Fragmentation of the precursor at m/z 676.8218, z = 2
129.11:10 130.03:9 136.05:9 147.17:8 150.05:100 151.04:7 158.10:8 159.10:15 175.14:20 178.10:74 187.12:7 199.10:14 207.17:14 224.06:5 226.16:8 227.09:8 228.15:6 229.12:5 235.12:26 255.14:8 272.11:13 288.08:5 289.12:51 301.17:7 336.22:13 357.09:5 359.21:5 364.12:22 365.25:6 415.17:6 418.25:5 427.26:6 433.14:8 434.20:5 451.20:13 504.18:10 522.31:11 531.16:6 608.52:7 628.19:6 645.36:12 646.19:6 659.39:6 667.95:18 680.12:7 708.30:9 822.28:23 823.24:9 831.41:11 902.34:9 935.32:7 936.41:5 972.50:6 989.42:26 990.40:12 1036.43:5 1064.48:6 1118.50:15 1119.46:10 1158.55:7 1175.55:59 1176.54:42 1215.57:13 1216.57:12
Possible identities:
* HLS[Phospho]LLTTMSNR: likely, 75%
* HLSLLT[Phospho]TMSNR: long shot, 15%
* HLSLLTT[Phospho]MSNR: long shot, 5%
The fragments leave the site open.
From protein: Vitamin D-binding protein (Gc, P21614)
Location: 208-218
Species: Mus musculus
Labelled peaks (top candidate):
289.12 → y2
822.28 → y7
175.14 → y1
667.95 → precursor-H2O++
272.11 → y2-NH3
1215.57 → y10
1216.57 → y10 isotope
823.24 → y7 isotope
158.10 → y1-NH3
433.14 → b4-H3PO4
935.32 → y8
1064.48 → b9
531.16 → b4
418.25 → b3
1036.43 → a9
936.41 → y8 isotope
359.21 → y3-NH3

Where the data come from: Sample from Mus musculus. The instrument in this experiment was Orbitrap Fusion Lumos. Low-resolution MS/MS; allow 0.5 m/z on fragment masses.